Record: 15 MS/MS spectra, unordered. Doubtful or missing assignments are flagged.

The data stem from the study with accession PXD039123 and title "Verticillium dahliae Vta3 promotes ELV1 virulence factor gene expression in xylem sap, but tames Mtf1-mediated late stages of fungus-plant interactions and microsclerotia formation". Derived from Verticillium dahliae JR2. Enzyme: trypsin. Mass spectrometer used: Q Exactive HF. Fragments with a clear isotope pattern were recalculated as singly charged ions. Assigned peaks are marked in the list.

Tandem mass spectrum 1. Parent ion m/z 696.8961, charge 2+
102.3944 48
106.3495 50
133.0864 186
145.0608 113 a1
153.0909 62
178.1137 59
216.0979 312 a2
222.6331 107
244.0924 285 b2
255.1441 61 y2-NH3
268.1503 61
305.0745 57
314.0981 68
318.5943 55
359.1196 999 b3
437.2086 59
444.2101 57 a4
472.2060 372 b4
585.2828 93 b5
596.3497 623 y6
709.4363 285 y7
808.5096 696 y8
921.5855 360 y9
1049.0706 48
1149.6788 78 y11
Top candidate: (+57.02)-DADIIVIPAGVPR
Est. probability: 70%

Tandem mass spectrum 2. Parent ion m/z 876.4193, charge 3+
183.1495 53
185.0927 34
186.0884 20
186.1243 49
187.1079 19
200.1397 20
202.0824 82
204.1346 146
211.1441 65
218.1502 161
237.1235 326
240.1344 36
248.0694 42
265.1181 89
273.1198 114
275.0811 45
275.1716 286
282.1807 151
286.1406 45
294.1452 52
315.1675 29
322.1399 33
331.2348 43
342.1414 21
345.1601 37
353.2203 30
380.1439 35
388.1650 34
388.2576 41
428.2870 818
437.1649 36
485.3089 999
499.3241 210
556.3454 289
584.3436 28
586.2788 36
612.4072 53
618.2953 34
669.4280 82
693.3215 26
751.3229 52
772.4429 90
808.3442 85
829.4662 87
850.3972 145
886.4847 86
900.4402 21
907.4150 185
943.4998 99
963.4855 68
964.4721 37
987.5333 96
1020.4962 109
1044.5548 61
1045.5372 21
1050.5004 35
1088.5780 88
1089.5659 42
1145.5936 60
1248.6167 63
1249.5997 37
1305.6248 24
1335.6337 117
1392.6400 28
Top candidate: no confident match

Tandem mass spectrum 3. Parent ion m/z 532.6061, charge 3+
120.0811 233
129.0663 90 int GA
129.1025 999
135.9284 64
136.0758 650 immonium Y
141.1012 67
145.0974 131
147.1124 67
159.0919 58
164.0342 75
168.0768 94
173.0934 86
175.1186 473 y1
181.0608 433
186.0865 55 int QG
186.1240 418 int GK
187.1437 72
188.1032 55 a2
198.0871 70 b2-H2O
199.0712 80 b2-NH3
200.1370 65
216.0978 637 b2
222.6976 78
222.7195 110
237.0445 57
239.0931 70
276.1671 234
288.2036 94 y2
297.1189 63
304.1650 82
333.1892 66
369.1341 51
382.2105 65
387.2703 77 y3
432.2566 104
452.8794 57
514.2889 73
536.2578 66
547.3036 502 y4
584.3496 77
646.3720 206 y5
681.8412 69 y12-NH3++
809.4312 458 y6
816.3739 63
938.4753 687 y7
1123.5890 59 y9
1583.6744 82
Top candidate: SQQGAGKEYVC(+57.02)VIR via the M+1 peak
Est. probability: 99%
Chemical formula: C67H111N21O22S

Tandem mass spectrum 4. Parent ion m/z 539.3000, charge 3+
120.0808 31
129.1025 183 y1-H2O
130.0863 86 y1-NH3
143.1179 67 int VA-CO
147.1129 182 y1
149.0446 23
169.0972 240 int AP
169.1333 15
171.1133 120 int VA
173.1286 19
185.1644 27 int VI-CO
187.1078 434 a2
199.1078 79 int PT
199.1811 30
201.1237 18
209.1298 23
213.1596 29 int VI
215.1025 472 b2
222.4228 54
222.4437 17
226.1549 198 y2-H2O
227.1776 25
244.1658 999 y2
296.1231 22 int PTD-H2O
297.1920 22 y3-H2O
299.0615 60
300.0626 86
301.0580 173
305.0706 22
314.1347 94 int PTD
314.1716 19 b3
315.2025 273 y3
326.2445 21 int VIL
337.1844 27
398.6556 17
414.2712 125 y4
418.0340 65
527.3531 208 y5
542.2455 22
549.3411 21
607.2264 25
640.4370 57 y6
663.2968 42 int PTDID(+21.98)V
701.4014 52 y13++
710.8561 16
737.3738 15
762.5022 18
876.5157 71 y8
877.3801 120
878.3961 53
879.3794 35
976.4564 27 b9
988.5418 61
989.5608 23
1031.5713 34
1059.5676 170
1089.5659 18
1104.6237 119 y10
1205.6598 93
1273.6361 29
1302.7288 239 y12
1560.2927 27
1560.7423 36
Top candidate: VDVPTDIDVILVAPK and a sodium ion in place of a proton (+21.982 Da), position not fixed by the fragments
Est. probability: 90%

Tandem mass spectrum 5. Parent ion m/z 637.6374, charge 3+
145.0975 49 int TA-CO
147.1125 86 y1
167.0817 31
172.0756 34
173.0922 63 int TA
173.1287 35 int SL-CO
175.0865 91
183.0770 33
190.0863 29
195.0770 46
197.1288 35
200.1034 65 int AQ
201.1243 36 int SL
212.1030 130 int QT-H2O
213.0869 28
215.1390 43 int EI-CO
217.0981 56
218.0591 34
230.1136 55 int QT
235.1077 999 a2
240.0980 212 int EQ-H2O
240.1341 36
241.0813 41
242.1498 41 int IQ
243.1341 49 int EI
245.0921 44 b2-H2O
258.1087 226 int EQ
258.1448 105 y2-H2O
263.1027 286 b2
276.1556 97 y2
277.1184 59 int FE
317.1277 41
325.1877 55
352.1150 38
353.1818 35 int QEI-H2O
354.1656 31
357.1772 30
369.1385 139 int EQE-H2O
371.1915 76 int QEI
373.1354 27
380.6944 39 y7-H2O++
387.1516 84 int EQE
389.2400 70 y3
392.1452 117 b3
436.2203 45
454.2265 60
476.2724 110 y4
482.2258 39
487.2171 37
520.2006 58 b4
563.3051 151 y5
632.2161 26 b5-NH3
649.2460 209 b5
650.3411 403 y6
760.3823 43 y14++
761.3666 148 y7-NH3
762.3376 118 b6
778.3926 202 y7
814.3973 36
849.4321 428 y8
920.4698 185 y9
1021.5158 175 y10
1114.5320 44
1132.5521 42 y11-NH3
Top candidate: DFEQEIQTAAQSSSLEK
Est. probability: 99%
Chemical formula: C80H127N21O33

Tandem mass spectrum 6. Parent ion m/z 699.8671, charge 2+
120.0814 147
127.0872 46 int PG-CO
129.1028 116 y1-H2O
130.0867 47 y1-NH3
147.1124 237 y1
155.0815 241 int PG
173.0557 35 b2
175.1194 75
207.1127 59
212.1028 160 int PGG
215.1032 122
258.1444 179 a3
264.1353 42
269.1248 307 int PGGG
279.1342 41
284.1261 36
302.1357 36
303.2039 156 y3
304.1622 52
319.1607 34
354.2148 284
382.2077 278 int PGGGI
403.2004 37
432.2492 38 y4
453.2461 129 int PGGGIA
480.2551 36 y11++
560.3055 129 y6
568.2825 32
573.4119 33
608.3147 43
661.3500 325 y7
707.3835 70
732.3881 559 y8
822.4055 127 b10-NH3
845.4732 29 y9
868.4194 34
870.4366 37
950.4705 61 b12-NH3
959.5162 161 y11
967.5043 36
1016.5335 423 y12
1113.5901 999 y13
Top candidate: N(+0.98)GIPGGGIATGAEGVK
Est. probability: 90%
Chemical formula: C59H99N17O22

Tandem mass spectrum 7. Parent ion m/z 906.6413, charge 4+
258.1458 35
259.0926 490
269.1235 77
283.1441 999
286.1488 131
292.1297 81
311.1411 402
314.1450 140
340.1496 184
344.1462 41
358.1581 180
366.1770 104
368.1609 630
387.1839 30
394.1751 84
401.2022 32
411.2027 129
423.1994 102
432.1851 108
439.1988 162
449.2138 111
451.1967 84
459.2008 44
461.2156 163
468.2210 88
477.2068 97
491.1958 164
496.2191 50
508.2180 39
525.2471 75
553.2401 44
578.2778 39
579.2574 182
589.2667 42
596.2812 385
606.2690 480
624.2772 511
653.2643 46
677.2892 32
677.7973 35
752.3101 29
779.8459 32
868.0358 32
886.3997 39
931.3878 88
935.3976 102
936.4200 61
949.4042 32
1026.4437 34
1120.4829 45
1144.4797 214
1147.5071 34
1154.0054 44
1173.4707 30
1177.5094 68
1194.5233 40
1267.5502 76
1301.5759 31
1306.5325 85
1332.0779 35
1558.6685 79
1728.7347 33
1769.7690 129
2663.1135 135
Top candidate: no reliable match

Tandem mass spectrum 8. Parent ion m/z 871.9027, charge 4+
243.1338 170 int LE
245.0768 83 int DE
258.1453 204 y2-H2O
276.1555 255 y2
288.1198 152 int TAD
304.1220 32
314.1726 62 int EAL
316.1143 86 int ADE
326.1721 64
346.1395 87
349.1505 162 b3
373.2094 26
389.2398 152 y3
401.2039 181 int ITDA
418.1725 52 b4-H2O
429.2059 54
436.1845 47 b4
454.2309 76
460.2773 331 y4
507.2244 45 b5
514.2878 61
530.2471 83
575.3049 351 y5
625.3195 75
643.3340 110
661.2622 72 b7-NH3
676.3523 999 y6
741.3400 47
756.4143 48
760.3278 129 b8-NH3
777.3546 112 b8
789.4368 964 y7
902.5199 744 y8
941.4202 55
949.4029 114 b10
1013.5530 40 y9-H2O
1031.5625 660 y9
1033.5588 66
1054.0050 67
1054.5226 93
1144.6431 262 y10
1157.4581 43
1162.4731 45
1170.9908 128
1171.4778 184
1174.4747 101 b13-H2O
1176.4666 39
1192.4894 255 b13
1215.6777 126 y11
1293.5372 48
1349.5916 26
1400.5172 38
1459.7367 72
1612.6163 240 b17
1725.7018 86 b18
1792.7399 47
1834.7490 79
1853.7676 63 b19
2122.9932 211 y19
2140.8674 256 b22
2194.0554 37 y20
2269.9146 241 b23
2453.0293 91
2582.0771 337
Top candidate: YGQSAGNVGDEGGVAPDIQTADEALELITDAIEK, carrying a calcium ion in place of two protons (+37.947 Da) at an undetermined site
Est. probability: 90%

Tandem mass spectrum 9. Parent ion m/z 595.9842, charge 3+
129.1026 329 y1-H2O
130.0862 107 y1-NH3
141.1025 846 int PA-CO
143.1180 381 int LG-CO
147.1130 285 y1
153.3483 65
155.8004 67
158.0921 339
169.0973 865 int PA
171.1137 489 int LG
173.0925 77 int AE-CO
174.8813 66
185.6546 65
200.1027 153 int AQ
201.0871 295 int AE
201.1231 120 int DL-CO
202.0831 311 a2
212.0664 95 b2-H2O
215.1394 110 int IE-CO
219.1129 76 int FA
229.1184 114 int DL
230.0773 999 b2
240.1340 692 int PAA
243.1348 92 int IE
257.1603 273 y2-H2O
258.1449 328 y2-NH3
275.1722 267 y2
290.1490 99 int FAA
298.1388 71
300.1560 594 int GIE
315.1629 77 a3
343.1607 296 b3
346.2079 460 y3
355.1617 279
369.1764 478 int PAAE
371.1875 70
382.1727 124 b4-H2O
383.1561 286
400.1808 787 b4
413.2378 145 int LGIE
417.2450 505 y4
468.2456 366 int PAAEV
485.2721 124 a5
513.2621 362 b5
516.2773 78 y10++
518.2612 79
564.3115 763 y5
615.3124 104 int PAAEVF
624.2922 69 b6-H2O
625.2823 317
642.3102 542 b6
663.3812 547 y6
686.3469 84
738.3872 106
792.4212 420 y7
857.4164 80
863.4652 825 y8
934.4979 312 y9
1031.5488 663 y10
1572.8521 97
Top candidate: (+57.02)-GDLGIEIPAAEVFAAQK
Est. probability: 60%
Other contenders: GD(+57.02)LGIEIPAAEVFAAQK - 5%

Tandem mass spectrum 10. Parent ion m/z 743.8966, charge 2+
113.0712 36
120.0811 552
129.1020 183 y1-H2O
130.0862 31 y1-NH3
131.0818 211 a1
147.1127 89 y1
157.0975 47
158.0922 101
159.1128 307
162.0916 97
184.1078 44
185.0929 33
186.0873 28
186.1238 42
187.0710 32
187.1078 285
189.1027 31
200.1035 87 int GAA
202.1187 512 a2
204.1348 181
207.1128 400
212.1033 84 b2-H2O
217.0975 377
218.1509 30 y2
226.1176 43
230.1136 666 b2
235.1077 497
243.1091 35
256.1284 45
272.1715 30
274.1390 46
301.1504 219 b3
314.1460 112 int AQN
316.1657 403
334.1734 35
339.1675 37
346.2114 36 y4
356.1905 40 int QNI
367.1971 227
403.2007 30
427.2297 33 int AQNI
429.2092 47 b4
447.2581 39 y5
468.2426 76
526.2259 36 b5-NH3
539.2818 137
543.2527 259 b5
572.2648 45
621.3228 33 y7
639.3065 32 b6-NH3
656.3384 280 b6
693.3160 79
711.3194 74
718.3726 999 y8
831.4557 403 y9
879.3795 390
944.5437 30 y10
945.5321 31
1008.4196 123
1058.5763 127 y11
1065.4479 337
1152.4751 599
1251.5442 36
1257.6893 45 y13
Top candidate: (+57.02)-TAAQNIIPSSTGAAK
Est. probability: 65%

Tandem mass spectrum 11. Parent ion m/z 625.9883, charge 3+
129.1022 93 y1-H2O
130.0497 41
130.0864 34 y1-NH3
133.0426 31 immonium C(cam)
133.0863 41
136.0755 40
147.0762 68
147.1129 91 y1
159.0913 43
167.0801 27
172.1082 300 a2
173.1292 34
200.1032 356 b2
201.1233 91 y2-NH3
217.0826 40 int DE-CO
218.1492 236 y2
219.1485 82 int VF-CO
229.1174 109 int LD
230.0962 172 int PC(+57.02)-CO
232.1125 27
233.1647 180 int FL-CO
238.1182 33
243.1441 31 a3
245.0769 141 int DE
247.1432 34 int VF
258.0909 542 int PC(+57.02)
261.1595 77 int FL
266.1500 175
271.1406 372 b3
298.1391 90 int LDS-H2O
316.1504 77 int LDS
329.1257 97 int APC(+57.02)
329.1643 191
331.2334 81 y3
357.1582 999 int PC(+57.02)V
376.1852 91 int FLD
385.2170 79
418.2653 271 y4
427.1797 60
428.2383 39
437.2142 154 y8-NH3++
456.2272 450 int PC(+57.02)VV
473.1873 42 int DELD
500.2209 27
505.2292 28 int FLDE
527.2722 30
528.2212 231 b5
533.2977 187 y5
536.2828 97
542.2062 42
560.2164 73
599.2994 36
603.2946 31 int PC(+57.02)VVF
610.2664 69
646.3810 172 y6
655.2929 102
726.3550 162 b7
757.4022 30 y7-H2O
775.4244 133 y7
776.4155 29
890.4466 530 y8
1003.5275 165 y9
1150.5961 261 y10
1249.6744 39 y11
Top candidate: (+57.02)-AAAPC(+57.02)VVFLDELDSIAK
Est. probability: 70%

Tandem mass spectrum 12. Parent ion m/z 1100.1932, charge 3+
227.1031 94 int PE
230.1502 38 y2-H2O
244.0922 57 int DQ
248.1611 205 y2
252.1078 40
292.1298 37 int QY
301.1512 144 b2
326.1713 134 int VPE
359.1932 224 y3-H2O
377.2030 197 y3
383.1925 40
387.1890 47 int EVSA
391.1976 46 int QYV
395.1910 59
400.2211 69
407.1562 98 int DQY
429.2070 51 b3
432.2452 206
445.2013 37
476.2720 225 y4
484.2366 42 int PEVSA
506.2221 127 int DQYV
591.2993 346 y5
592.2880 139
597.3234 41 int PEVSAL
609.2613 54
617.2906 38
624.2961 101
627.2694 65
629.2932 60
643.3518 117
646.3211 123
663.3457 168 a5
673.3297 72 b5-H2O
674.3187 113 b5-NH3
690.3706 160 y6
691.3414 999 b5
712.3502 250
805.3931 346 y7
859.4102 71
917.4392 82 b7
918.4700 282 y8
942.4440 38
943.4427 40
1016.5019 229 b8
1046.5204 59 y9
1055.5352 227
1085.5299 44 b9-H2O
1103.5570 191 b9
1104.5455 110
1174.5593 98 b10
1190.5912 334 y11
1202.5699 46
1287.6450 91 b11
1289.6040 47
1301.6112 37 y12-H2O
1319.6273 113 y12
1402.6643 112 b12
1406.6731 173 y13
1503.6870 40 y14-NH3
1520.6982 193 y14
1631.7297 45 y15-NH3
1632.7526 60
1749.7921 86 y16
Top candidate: (+57.02)-KDQYVPEVSALDFTQNSESGQLDVDVETK
Est. probability: 70%

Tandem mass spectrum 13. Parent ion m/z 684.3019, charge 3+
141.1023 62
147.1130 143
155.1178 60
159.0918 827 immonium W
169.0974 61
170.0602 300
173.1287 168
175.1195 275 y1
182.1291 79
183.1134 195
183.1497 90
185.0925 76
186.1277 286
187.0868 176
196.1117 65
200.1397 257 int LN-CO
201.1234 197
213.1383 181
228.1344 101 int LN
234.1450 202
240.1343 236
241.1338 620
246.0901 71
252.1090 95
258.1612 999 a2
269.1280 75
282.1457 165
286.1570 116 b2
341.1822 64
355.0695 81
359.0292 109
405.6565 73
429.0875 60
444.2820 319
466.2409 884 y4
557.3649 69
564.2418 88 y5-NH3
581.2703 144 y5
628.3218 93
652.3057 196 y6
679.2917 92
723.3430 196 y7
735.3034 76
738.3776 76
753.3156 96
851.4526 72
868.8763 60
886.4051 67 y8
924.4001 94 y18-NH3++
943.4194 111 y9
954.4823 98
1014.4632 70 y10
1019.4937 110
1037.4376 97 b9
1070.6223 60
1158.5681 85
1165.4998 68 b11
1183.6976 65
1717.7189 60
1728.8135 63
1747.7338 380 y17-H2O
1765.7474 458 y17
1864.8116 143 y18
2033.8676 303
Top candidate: WVGSVNELNAGYAADGYAR, carrying a calcium ion in place of two protons (+37.947 Da) at an undetermined site
Est. probability: 90%

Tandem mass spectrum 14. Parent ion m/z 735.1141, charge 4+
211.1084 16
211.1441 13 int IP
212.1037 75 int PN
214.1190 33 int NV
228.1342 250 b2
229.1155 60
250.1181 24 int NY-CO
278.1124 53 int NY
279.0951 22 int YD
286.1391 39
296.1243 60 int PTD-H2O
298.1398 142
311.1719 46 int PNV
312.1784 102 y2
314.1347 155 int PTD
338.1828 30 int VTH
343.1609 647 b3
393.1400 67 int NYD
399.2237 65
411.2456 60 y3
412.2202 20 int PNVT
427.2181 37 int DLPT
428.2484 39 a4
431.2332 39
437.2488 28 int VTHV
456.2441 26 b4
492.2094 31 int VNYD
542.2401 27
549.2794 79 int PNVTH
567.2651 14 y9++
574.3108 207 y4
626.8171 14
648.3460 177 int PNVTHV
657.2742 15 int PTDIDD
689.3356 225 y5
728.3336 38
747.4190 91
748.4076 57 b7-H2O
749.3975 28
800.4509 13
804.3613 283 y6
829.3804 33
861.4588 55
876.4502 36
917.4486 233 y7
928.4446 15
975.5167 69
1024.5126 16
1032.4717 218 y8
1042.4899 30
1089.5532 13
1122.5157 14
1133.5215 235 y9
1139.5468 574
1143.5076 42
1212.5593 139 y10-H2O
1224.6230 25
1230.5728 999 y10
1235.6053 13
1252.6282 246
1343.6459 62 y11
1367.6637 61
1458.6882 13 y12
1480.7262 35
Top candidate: (+57.02)-GLDIPNVTHVVNYDLPTDIDDYVHR
Est. probability: 70%

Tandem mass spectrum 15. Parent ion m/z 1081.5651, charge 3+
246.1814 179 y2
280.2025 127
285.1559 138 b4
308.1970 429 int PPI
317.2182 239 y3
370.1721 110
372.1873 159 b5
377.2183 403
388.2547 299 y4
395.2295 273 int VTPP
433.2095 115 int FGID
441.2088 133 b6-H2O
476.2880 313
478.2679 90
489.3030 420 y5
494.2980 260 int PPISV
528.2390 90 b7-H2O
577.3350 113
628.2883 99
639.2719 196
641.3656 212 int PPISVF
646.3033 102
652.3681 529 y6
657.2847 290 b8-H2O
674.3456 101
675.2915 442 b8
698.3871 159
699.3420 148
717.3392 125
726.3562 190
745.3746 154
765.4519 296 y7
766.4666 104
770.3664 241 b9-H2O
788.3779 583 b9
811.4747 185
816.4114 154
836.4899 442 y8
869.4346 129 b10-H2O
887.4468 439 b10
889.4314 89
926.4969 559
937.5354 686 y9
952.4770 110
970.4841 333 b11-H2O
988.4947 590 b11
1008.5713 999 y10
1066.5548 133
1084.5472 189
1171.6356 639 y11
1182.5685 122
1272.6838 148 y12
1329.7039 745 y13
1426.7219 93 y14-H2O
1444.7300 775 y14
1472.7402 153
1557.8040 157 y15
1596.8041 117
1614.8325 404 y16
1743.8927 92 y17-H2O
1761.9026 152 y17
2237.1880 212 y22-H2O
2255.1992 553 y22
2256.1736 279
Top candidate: AAAASSSEIVTPPISVFGIDGTYATALYTAAVK
Est. probability: 99%
Chemical formula: C147H232N34O48